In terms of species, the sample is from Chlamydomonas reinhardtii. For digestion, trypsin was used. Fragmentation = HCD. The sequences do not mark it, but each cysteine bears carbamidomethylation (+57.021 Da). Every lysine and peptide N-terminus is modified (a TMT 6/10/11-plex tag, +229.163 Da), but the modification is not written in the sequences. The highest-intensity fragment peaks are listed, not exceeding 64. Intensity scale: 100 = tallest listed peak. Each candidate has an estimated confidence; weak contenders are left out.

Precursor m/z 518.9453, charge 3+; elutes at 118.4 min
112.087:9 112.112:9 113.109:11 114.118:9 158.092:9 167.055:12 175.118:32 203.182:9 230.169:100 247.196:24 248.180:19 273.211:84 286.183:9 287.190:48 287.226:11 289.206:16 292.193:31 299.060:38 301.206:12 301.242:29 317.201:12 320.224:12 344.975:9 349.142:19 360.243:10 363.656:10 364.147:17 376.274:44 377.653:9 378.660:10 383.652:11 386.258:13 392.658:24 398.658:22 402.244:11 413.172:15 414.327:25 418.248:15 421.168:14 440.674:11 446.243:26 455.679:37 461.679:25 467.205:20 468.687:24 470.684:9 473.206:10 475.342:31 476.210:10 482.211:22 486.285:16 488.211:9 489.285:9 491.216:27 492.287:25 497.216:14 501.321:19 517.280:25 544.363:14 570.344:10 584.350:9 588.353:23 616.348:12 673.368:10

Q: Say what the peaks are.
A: 175.118 is y1, 402.244 is y4, 301.206 is b1, 501.321 is b3, 588.353 is b4, 158.092 is y1-NH3, 584.350 is y6-H3PO4, 570.344 is b4-H2O, 273.211 is a1, 486.285 is precursor-H3PO4^3, 112.087 is Imm-R-NH3, 230.169 is cleaved tag

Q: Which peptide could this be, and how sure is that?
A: AISSERS(+79.97)IGAVR (confidence 95%)

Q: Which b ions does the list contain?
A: b1, b3 and b4.